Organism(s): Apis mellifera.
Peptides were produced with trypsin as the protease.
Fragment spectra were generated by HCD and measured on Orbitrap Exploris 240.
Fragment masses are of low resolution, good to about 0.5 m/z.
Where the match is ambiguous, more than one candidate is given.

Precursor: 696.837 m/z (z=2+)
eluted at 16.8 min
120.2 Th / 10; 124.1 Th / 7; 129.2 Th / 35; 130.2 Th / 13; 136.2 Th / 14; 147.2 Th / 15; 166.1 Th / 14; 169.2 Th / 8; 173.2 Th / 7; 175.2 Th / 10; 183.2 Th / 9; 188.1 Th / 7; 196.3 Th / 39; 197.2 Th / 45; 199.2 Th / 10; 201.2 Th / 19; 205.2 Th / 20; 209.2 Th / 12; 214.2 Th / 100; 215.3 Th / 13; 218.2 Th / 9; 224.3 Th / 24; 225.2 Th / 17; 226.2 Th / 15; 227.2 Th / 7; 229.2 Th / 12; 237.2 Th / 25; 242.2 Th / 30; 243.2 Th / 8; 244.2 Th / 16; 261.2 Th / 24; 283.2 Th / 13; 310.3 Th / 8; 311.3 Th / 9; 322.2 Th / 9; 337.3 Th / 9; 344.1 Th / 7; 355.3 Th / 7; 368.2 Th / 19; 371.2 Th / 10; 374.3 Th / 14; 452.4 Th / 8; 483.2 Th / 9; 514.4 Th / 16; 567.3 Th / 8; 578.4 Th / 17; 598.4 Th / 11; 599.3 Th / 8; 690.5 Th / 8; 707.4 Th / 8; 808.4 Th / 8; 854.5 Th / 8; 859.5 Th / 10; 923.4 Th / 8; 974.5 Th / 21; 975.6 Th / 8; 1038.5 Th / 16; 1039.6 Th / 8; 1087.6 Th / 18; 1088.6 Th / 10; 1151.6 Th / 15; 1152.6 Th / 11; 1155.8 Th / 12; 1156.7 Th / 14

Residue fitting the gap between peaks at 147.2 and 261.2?
The spacing comes out at 114.0. That corresponds to asparagine (N), residue mass 114.0.

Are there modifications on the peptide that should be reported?
Yes, record oxidation on M9.

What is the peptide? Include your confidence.
QIIDDTEGM(ox)LNK
ID confidence: almost certain, 99%

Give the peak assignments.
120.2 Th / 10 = unassigned; 124.1 Th / 7 = unassigned; 129.2 Th / 35 = y1-H2O; 130.2 Th / 13 = unassigned; 136.2 Th / 14 = unassigned; 147.2 Th / 15 = y1; 166.1 Th / 14 = unassigned; 169.2 Th / 8 = unassigned; 173.2 Th / 7 = unassigned; 175.2 Th / 10 = unassigned; 183.2 Th / 9 = unassigned; 188.1 Th / 7 = unassigned; 196.3 Th / 39 = unassigned; 197.2 Th / 45 = unassigned; 199.2 Th / 10 = unassigned; 201.2 Th / 19 = unassigned; 205.2 Th / 20 = unassigned; 209.2 Th / 12 = unassigned; 214.2 Th / 100 = a2; 215.3 Th / 13 = unassigned; 218.2 Th / 9 = unassigned; 224.3 Th / 24 = b2-H2O; 225.2 Th / 17 = unassigned; 226.2 Th / 15 = unassigned; 227.2 Th / 7 = unassigned; 229.2 Th / 12 = unassigned; 237.2 Th / 25 = unassigned; 242.2 Th / 30 = b2; 243.2 Th / 8 = unassigned; 244.2 Th / 16 = y2-NH3; 261.2 Th / 24 = y2; 283.2 Th / 13 = unassigned; 310.3 Th / 8 = unassigned; 311.3 Th / 9 = unassigned; 322.2 Th / 9 = unassigned; 337.3 Th / 9 = b3-H2O; 344.1 Th / 7 = unassigned; 355.3 Th / 7 = b3; 368.2 Th / 19 = unassigned; 371.2 Th / 10 = unassigned; 374.3 Th / 14 = y3; 452.4 Th / 8 = b4-H2O; 483.2 Th / 9 = unassigned; 514.4 Th / 16 = unassigned; 567.3 Th / 8 = b5-H2O; 578.4 Th / 17 = y5; 598.4 Th / 11 = unassigned; 599.3 Th / 8 = unassigned; 690.5 Th / 8 = y6-NH3; 707.4 Th / 8 = y6; 808.4 Th / 8 = y7; 854.5 Th / 8 = b8-H2O; 859.5 Th / 10 = unassigned; 923.4 Th / 8 = y8; 974.5 Th / 21 = unassigned; 975.6 Th / 8 = unassigned; 1038.5 Th / 16 = y9; 1039.6 Th / 8 = y9 isotope; 1087.6 Th / 18 = unassigned; 1088.6 Th / 10 = unassigned; 1151.6 Th / 15 = y10; 1152.6 Th / 11 = y10 isotope; 1155.8 Th / 12 = unassigned; 1156.7 Th / 14 = unassigned